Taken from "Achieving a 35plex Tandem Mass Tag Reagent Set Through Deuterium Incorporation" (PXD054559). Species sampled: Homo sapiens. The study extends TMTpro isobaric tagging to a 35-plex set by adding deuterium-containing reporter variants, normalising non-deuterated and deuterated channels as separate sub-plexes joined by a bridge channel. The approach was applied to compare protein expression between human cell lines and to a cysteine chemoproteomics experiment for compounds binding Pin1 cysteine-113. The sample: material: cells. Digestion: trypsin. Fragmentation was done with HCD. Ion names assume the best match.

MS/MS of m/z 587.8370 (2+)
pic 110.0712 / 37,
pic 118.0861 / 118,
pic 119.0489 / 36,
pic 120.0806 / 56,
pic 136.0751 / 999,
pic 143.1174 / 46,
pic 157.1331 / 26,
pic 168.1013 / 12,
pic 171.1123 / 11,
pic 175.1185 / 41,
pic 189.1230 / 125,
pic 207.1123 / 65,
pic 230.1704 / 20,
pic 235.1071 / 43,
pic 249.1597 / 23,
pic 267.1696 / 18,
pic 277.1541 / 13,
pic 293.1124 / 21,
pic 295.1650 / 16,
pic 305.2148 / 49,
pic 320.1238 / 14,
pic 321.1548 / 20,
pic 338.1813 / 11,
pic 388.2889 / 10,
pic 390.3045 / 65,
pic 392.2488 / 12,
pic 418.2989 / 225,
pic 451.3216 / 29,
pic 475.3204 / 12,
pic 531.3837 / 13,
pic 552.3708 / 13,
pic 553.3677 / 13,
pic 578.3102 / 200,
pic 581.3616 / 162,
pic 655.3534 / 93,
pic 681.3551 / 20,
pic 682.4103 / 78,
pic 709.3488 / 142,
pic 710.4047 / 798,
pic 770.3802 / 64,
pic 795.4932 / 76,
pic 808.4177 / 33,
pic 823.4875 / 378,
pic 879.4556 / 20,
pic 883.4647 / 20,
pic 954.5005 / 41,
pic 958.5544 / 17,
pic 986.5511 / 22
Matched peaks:
  118.0861 y(1)
  189.1230 y(2)
  418.2989 b(1)
  581.3616 b(2)
  710.4047 b(3)
  823.4875 b(4)
  986.5511 b(5)
  171.1123 y(2)-H2O
  390.3045 a(1)
  553.3677 a(2)
  682.4103 a(3)
  795.4932 a(4)
  958.5544 a(5)
  207.1123 internal YA-CO
  235.1071 internal YA
  249.1597 internal LY-CO
  277.1541 internal LY
  293.1124 internal YE
  136.0751 Y immonium
  305.2148 cleaved tag
Matches:
1. [TMTpro]-IYELYAV (95%)
Modifications: a TMTpro tag on the N-terminus | Elemental formula: C51[13C]7H88N8[15N]2O15 | Bonds covered: 6 of 6 | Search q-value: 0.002 | Organism: Homo sapiens | Neutral mass: 1173.659 Da